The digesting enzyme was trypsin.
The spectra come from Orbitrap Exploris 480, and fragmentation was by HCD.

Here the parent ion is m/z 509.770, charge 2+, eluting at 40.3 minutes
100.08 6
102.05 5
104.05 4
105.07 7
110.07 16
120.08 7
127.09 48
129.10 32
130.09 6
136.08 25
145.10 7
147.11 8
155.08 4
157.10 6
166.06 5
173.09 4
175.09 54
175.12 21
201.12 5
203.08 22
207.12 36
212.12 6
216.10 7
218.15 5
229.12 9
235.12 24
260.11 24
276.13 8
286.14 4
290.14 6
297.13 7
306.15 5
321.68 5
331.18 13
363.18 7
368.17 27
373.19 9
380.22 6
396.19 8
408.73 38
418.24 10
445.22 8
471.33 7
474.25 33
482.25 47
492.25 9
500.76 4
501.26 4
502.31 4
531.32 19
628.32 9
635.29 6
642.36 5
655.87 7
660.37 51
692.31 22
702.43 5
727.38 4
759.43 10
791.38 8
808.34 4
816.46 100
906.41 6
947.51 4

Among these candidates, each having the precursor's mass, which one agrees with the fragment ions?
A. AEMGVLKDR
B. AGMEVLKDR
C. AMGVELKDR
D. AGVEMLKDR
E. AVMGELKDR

C. Series b and y, matched ions: 6 for A, 9 for B, 13 for C, 6 for D and 7 for E.

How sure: 99%
Ions assigned:
102.05 → imm E
104.05 → imm M
129.10 → int(GV-CO)
157.10 → int(GV)
175.09 → a2
175.12 → y1
201.12 → int(VE-CO)
203.08 → b2
229.12 → int(VE)
260.11 → b3
286.14 → int(GVE)
290.14 → y2
321.68 → y5-H2O++
380.22 → y6++
408.73 → y7++
418.24 → y3
474.25 → y8++
500.76 → prec-H2O++
501.26 → prec-NH3++
531.32 → y4
642.36 → y5-H2O
660.37 → y5
759.43 → y6
816.46 → y7
947.51 → y8